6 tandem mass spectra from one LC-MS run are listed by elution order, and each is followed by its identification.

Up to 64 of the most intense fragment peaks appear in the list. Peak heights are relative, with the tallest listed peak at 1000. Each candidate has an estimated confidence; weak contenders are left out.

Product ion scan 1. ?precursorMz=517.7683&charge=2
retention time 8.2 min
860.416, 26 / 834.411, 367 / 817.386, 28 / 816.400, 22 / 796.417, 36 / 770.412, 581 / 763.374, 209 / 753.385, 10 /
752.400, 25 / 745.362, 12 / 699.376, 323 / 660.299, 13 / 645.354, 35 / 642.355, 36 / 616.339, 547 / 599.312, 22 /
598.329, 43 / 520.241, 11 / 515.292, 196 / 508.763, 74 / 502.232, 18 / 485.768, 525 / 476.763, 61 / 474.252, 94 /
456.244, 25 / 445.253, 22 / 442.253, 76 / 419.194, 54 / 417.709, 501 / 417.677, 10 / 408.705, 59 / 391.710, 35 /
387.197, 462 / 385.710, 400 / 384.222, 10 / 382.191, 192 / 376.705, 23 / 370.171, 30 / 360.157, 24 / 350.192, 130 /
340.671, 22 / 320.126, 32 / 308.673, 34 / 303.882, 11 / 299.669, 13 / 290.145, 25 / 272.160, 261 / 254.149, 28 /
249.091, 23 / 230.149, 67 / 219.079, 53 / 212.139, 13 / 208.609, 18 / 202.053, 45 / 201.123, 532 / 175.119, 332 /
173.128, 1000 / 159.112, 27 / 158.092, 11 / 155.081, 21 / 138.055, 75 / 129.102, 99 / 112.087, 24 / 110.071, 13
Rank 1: SLAM(+15.99)TKPDR - confident
Modifications: oxidation on M4 | Precursor error: -0.6 ppm | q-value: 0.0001 | From protein: Cytoplasmic dynein 1 heavy chain 1 (DYNC1H1, Q14204)
Peaks accounted for:
860.416, 26 <b8> / 834.411, 367 <y7> / 817.386, 28 <y7-NH3> / 816.400, 22 <y7-H2O> / 796.417, 36 <b8-CH4SO> / 770.412, 581 <y7-CH4SO> / 763.374, 209 <y6> / 753.385, 10 <n/a> /
752.400, 25 <n/a> / 745.362, 12 <y6-H2O> / 699.376, 323 <y6-CH4SO> / 660.299, 13 <n/a> / 645.354, 35 <n/a> / 642.355, 36 <n/a> / 616.339, 547 <y5> / 599.312, 22 <y5-NH3> /
598.329, 43 <y5-H2O> / 520.241, 11 <b5> / 515.292, 196 <y4> / 508.763, 74 <prec-H2O^2> / 502.232, 18 <b5-H2O> / 485.768, 525 <prec-CH4SO^2> / 476.763, 61 <n/a> / 474.252, 94 <y8^2> /
456.244, 25 <b5-CH4SO> / 445.253, 22 <n/a> / 442.253, 76 <y8-CH4SO^2> / 419.194, 54 <b4> / 417.709, 501 <y7^2> / 417.677, 10 <n/a> / 408.705, 59 <y7-H2O^2> / 391.710, 35 <n/a> /
387.197, 462 <y3> / 385.710, 400 <y7-CH4SO^2> / 384.222, 10 <n/a> / 382.191, 192 <y6^2> / 376.705, 23 <n/a> / 370.171, 30 <y3-NH3> / 360.157, 24 <n/a> / 350.192, 130 <y6-CH4SO^2> /
340.671, 22 <n/a> / 320.126, 32 <int(AM(+15.99)T)> / 308.673, 34 <y5^2> / 303.882, 11 <n/a> / 299.669, 13 <y5-H2O^2> / 290.145, 25 <y2> / 272.160, 261 <b3> / 254.149, 28 <b3-H2O> /
249.091, 23 <int(M(+15.99)T)> / 230.149, 67 <int(TK)> / 219.079, 53 <int(AM(+15.99))> / 212.139, 13 <int(TK-H2O)> / 208.609, 18 <n/a> / 202.053, 45 <n/a> / 201.123, 532 <b2> / 175.119, 332 <y1> /
173.128, 1000 <a2> / 159.112, 27 <n/a> / 158.092, 11 <y1-NH3> / 155.081, 21 <n/a> / 138.055, 75 <n/a> / 129.102, 99 <n/a> / 112.087, 24 <Imm-R-NH3> / 110.071, 13 <n/a>

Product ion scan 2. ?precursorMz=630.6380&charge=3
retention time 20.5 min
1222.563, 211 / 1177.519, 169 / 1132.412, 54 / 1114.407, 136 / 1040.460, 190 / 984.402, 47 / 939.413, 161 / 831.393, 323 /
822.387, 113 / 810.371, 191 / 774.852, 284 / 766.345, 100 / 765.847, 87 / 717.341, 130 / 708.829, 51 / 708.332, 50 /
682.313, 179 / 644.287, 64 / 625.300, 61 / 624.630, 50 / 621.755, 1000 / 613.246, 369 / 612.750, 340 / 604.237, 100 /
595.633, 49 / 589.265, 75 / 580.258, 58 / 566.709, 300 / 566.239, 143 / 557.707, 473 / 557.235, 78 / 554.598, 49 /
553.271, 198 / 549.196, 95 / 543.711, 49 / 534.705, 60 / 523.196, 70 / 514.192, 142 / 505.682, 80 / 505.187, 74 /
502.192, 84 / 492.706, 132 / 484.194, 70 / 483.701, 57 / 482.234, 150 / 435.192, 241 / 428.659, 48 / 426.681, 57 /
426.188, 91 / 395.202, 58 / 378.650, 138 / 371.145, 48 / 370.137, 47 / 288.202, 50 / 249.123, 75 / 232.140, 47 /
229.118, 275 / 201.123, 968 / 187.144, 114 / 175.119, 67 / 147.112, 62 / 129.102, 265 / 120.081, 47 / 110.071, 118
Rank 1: DIIDKQHTEQEASYGR - confident
Modifications: none | Precursor error: +0.3 ppm | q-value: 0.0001 | From protein: Unconventional myosin-Id (MYO1D, O94832)
Peaks accounted for:
1222.563, 211 <n/a> / 1177.519, 169 <y10> / 1132.412, 54 <n/a> / 1114.407, 136 <n/a> / 1040.460, 190 <y9> / 984.402, 47 <n/a> / 939.413, 161 <y8> / 831.393, 323 <y14^2> /
822.387, 113 <y14-H2O^2> / 810.371, 191 <y7> / 774.852, 284 <y13^2> / 766.345, 100 <y13-NH3^2> / 765.847, 87 <y13-H2O^2> / 717.341, 130 <y12^2> / 708.829, 51 <y12-NH3^2> / 708.332, 50 <y12-H2O^2> /
682.313, 179 <y6> / 644.287, 64 <y11-H2O^2> / 625.300, 61 <n/a> / 624.630, 50 <prec-H2O^3> / 621.755, 1000 <n/a> / 613.246, 369 <n/a> / 612.750, 340 <n/a> / 604.237, 100 <n/a> /
595.633, 49 <n/a> / 589.265, 75 <y10^2> / 580.258, 58 <y10-H2O^2> / 566.709, 300 <n/a> / 566.239, 143 <n/a> / 557.707, 473 <n/a> / 557.235, 78 <n/a> / 554.598, 49 <y14^3> /
553.271, 198 <y5> / 549.196, 95 <n/a> / 543.711, 49 <n/a> / 534.705, 60 <n/a> / 523.196, 70 <n/a> / 514.192, 142 <n/a> / 505.682, 80 <n/a> / 505.187, 74 <n/a> /
502.192, 84 <n/a> / 492.706, 132 <n/a> / 484.194, 70 <n/a> / 483.701, 57 <n/a> / 482.234, 150 <y4> / 435.192, 241 <n/a> / 428.659, 48 <n/a> / 426.681, 57 <n/a> /
426.188, 91 <n/a> / 395.202, 58 <y3> / 378.650, 138 <n/a> / 371.145, 48 <n/a> / 370.137, 47 <n/a> / 288.202, 50 <n/a> / 249.123, 75 <n/a> / 232.140, 47 <y2> /
229.118, 275 <b2> / 201.123, 968 <a2> / 187.144, 114 <n/a> / 175.119, 67 <y1> / 147.112, 62 <n/a> / 129.102, 265 <n/a> / 120.081, 47 <n/a> / 110.071, 118 <Imm-H>

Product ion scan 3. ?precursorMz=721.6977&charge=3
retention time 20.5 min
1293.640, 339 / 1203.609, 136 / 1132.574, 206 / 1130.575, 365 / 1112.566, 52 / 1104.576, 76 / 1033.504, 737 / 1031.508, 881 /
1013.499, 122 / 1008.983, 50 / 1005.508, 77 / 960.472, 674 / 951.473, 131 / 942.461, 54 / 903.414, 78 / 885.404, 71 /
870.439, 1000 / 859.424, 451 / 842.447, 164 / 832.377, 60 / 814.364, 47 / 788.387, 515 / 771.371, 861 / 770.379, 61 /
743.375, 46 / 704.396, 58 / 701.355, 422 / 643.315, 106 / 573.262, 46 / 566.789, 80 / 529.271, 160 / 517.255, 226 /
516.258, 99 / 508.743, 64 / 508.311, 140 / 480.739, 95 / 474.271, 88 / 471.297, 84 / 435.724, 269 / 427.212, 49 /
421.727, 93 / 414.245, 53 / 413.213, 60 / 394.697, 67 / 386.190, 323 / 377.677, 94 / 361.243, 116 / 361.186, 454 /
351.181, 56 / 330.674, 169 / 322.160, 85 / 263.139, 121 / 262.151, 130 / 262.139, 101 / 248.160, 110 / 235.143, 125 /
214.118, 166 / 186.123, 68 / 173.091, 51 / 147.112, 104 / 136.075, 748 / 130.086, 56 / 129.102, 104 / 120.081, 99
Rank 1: SRAVDNQVYVATASPARDDK - confident
Modifications: none | Precursor error: -0.2 ppm | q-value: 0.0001 | From protein: Omega-amidase NIT2 (NIT2, Q9NQR4)
Peaks accounted for:
1293.640, 339 <y12> / 1203.609, 136 <b11> / 1132.574, 206 <b10> / 1130.575, 365 <y11> / 1112.566, 52 <y11-H2O> / 1104.576, 76 <a10> / 1033.504, 737 <b9> / 1031.508, 881 <y10> /
1013.499, 122 <y10-H2O> / 1008.983, 50 <b19^2> / 1005.508, 77 <a9> / 960.472, 674 <y9> / 951.473, 131 <b18^2> / 942.461, 54 <y9-H2O> / 903.414, 78 <n/a> / 885.404, 71 <n/a> /
870.439, 1000 <b8> / 859.424, 451 <y8> / 842.447, 164 <a8> / 832.377, 60 <n/a> / 814.364, 47 <n/a> / 788.387, 515 <y7> / 771.371, 861 <b7> / 770.379, 61 <y7-H2O> /
743.375, 46 <a7> / 704.396, 58 <n/a> / 701.355, 422 <y6> / 643.315, 106 <b6> / 573.262, 46 <n/a> / 566.789, 80 <b10^2> / 529.271, 160 <b5> / 517.255, 226 <b9^2> /
516.258, 99 <y10^2> / 508.743, 64 <b9-NH3^2> / 508.311, 140 <n/a> / 480.739, 95 <y9^2> / 474.271, 88 <n/a> / 471.297, 84 <n/a> / 435.724, 269 <b8^2> / 427.212, 49 <b8-NH3^2> /
421.727, 93 <n/a> / 414.245, 53 <b4> / 413.213, 60 <n/a> / 394.697, 67 <y7^2> / 386.190, 323 <b7^2> / 377.677, 94 <b7-NH3^2> / 361.243, 116 <n/a> / 361.186, 454 <n/a> /
351.181, 56 <y6^2> / 330.674, 169 <n/a> / 322.160, 85 <b6^2> / 263.139, 121 <int(VY)> / 262.151, 130 <n/a> / 262.139, 101 <y2> / 248.160, 110 <n/a> / 235.143, 125 <int(VY-CO)> /
214.118, 166 <n/a> / 186.123, 68 <n/a> / 173.091, 51 <int(AT)> / 147.112, 104 <y1> / 136.075, 748 <Imm-Y> / 130.086, 56 <y1-NH3> / 129.102, 104 <y1-H2O> / 120.081, 99 <n/a>

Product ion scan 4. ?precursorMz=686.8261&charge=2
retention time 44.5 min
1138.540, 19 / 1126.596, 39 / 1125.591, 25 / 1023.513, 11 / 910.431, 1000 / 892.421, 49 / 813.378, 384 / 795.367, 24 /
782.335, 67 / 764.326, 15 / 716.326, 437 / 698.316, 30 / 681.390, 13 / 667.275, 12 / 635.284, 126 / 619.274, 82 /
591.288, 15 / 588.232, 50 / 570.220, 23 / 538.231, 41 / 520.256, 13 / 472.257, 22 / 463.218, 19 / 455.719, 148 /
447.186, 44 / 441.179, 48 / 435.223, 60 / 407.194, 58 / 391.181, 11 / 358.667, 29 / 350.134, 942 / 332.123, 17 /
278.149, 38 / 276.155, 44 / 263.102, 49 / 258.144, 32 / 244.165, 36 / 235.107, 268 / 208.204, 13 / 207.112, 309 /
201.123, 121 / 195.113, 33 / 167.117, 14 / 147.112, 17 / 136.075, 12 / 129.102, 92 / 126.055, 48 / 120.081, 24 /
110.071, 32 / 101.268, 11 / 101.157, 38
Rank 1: SFDIPPPPMDEK - confident
Modifications: none | Precursor error: -0.3 ppm | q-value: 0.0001 | From protein: Phosphoglycerate mutase 2 (PGAM2, P15259)
Peaks accounted for:
1138.540, 19 <y10> / 1126.596, 39 <n/a> / 1125.591, 25 <n/a> / 1023.513, 11 <y9> / 910.431, 1000 <y8> / 892.421, 49 <y8-H2O> / 813.378, 384 <y7> / 795.367, 24 <y7-H2O> /
782.335, 67 <n/a> / 764.326, 15 <n/a> / 716.326, 437 <y6> / 698.316, 30 <y6-H2O> / 681.390, 13 <n/a> / 667.275, 12 <int(PPPMDE)> / 635.284, 126 <int(PPPPMD)> / 619.274, 82 <y5> /
591.288, 15 <n/a> / 588.232, 50 <n/a> / 570.220, 23 <int(PPMDE)> / 538.231, 41 <int(PPPMD)> / 520.256, 13 <int(PPPPM)> / 472.257, 22 <n/a> / 463.218, 19 <b4> / 455.719, 148 <y8^2> /
447.186, 44 <n/a> / 441.179, 48 <int(PPMD)> / 435.223, 60 <a4> / 407.194, 58 <y7^2> / 391.181, 11 <y3> / 358.667, 29 <y6^2> / 350.134, 942 <b3> / 332.123, 17 <b3-H2O> /
278.149, 38 <n/a> / 276.155, 44 <y2> / 263.102, 49 <int(FD)> / 258.144, 32 <y2-H2O> / 244.165, 36 <n/a> / 235.107, 268 <b2> / 208.204, 13 <n/a> / 207.112, 309 <a2> /
201.123, 121 <n/a> / 195.113, 33 <int(PP)> / 167.117, 14 <int(PP-CO)> / 147.112, 17 <y1> / 136.075, 12 <n/a> / 129.102, 92 <y1-H2O> / 126.055, 48 <n/a> / 120.081, 24 <Imm-F> /
110.071, 32 <n/a> / 101.268, 11 <n/a> / 101.157, 38 <n/a>

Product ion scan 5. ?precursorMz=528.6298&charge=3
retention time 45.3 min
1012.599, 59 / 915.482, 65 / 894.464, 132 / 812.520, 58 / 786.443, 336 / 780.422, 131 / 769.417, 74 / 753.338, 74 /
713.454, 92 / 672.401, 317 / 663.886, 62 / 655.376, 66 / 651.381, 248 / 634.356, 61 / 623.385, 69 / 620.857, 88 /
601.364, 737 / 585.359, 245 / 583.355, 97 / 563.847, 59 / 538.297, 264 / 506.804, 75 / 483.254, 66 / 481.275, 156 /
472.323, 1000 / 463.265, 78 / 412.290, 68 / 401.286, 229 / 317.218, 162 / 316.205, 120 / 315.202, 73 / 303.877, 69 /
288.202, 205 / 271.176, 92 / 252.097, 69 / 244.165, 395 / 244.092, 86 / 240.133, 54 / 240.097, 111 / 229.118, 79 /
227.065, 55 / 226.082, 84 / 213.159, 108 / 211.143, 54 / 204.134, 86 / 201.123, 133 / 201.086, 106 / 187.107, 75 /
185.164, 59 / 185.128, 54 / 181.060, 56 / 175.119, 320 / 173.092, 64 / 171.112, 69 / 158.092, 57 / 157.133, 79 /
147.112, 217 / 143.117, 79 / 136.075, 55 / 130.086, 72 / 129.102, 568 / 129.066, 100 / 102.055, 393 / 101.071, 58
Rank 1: EQKLGLENAEALIR - confident
Modifications: none | Precursor error: -0.2 ppm | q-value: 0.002 | From protein: RNA-binding protein RO60 (RO60, P10155)
Peaks accounted for:
1012.599, 59 <n/a> / 915.482, 65 <y8> / 894.464, 132 <b8-H2O> / 812.520, 58 <n/a> / 786.443, 336 <y7> / 780.422, 131 <b7-H2O> / 769.417, 74 <y7-NH3> / 753.338, 74 <n/a> /
713.454, 92 <n/a> / 672.401, 317 <y6> / 663.886, 62 <y12^2> / 655.376, 66 <y6-NH3> / 651.381, 248 <b6-H2O> / 634.356, 61 <n/a> / 623.385, 69 <n/a> / 620.857, 88 <n/a> /
601.364, 737 <y5> / 585.359, 245 <n/a> / 583.355, 97 <y5-H2O> / 563.847, 59 <n/a> / 538.297, 264 <b5-H2O> / 506.804, 75 <n/a> / 483.254, 66 <b9-H2O^2> / 481.275, 156 <b4-H2O> /
472.323, 1000 <y4> / 463.265, 78 <n/a> / 412.290, 68 <int(KLGL)> / 401.286, 229 <y3> / 317.218, 162 <n/a> / 316.205, 120 <n/a> / 315.202, 73 <n/a> / 303.877, 69 <n/a> /
288.202, 205 <y2> / 271.176, 92 <y2-NH3> / 252.097, 69 <n/a> / 244.165, 395 <n/a> / 244.092, 86 <int(EN)> / 240.133, 54 <n/a> / 240.097, 111 <b2-H2O> / 229.118, 79 <n/a> /
227.065, 55 <n/a> / 226.082, 84 <int(EN-H2O)> / 213.159, 108 <n/a> / 211.143, 54 <n/a> / 204.134, 86 <n/a> / 201.123, 133 <n/a> / 201.086, 106 <int(AE)> / 187.107, 75 <n/a> /
185.164, 59 <n/a> / 185.128, 54 <int(AL)> / 181.060, 56 <n/a> / 175.119, 320 <y1> / 173.092, 64 <int(AE-CO)> / 171.112, 69 <int(LG)> / 158.092, 57 <y1-NH3> / 157.133, 79 <int(AL-CO)> /
147.112, 217 <n/a> / 143.117, 79 <int(LG-CO)> / 136.075, 55 <n/a> / 130.086, 72 <n/a> / 129.102, 568 <n/a> / 129.066, 100 <n/a> / 102.055, 393 <a1> / 101.071, 58 <Imm-Q>

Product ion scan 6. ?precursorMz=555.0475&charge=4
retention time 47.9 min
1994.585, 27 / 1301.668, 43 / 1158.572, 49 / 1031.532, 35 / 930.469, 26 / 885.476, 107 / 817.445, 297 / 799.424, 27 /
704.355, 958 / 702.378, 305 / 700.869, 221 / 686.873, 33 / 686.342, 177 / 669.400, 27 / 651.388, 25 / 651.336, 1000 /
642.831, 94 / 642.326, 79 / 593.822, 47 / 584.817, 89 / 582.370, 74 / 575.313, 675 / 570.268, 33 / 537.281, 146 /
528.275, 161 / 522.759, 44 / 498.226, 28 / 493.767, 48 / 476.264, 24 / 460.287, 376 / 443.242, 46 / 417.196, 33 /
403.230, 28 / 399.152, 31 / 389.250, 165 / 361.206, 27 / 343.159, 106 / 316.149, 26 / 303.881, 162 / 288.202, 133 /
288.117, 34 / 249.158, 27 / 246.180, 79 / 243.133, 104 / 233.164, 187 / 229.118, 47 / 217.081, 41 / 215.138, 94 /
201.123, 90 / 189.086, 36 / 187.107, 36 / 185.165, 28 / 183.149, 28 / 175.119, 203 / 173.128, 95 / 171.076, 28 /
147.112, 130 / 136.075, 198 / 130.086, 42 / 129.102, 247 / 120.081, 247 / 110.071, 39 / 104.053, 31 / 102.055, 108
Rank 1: KRSPISTDTSLDVLEDATLR - confident
Modifications: none | Precursor error: -1.8 ppm | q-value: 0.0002 | From protein: Sodium channel protein type 7 subunit alpha (SCN7A, Q01118)
Peaks accounted for:
1994.585, 27 <n/a> / 1301.668, 43 <b12> / 1158.572, 49 <n/a> / 1031.532, 35 <y9> / 930.469, 26 <n/a> / 885.476, 107 <b8> / 817.445, 297 <y7> / 799.424, 27 <y7-H2O> /
704.355, 958 <y6> / 702.378, 305 <n/a> / 700.869, 221 <b13^2> / 686.873, 33 <n/a> / 686.342, 177 <y6-H2O> / 669.400, 27 <b6> / 651.388, 25 <b6-H2O> / 651.336, 1000 <b12^2> /
642.831, 94 <b12-H2O^2+i> / 642.326, 79 <b12-H2O^2> / 593.822, 47 <b11^2> / 584.817, 89 <b11-H2O^2> / 582.370, 74 <b5> / 575.313, 675 <y5> / 570.268, 33 <n/a> / 537.281, 146 <b10^2> /
528.275, 161 <b10-H2O^2> / 522.759, 44 <n/a> / 498.226, 28 <n/a> / 493.767, 48 <b9^2> / 476.264, 24 <n/a> / 460.287, 376 <y4> / 443.242, 46 <b8^2> / 417.196, 33 <int(ISTD)> /
403.230, 28 <n/a> / 399.152, 31 <n/a> / 389.250, 165 <y3> / 361.206, 27 <n/a> / 343.159, 106 <n/a> / 316.149, 26 <int(SLD)> / 303.881, 162 <n/a> / 288.202, 133 <y2> /
288.117, 34 <int(DAT)> / 249.158, 27 <n/a> / 246.180, 79 <n/a> / 243.133, 104 <int(LE)> / 233.164, 187 <n/a> / 229.118, 47 <int(LD)> / 217.081, 41 <int(TD)> / 215.138, 94 <int(TL)> /
201.123, 90 <int(IS)> / 189.086, 36 <int(ST)> / 187.107, 36 <n/a> / 185.165, 28 <n/a> / 183.149, 28 <n/a> / 175.119, 203 <y1> / 173.128, 95 <int(IS-CO)> / 171.076, 28 <int(ST-H2O)> /
147.112, 130 <n/a> / 136.075, 198 <n/a> / 130.086, 42 <n/a> / 129.102, 247 <n/a> / 120.081, 247 <n/a> / 110.071, 39 <n/a> / 104.053, 31 <n/a> / 102.055, 108 <Imm-E>

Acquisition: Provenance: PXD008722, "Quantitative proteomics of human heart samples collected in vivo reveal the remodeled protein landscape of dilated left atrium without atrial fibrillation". Sample origin: Homo sapiens. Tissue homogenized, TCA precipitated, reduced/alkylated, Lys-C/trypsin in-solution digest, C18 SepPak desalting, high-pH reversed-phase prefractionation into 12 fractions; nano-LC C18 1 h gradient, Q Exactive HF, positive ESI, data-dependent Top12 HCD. Sample details: material: right atrium biopsy; clinical group: mitral valve regurgitation; fraction: 12. Protease for the digest: trypsin. Fragmentation method: HCD.